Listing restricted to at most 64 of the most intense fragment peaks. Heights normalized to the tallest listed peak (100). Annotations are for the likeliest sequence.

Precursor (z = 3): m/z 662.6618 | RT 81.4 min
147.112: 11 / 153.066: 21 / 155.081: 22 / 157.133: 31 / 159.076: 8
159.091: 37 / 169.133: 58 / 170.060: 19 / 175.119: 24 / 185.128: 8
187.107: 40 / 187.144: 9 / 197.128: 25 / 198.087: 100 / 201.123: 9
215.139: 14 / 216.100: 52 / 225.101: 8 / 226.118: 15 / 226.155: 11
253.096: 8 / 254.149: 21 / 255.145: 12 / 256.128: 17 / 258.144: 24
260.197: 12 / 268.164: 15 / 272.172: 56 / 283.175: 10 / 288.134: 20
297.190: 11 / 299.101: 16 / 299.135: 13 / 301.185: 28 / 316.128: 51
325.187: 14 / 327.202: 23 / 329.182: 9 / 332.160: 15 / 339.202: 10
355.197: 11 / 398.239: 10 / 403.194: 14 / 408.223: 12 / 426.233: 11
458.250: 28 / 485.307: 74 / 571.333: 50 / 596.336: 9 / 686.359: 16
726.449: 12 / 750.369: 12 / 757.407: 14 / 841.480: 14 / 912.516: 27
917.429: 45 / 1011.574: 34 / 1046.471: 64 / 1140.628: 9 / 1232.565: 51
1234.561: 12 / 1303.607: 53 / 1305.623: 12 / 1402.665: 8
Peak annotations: 175.119: y(1), 272.172: y(2), 458.250: y(3), 571.333: y(4), 686.359: y(5), 917.429: y(7), 1046.471: y(8), 1232.565: y(9), 1303.607: y(10), 1402.665: y(11), 750.369: y(12)^2, 216.100: b(3), 329.182: b(4), 255.145: y(2)-NH3, 198.087: b(3)-H2O, 301.185: a(4), 155.081: internal-GP, 157.133: internal-AI-CO, 159.076: internal-SA, 169.133: internal-PV-CO, 185.128: internal-AI, 187.144: internal-IT-CO, 197.128: internal-PV, 215.139: internal-IT, 254.149: internal-GPV, 256.128: internal-TGP, 258.144: internal-AK[+58.0055], 268.164: internal-PVA, 325.187: internal-GPVA, 355.197: internal-TGPV, 159.091: immonium W
Hits:
1) GSAITGPVAK[+58.0055]EC[+57.0215]ADLWPR: 75%
Neutral mass: 1984.964 Da

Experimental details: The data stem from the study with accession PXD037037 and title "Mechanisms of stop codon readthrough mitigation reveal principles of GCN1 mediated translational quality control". The study's record names Caenorhabditis elegans and Homo sapiens. Enzymatic digestion was performed using trypsin. Setup: Q Exactive HF, HCD.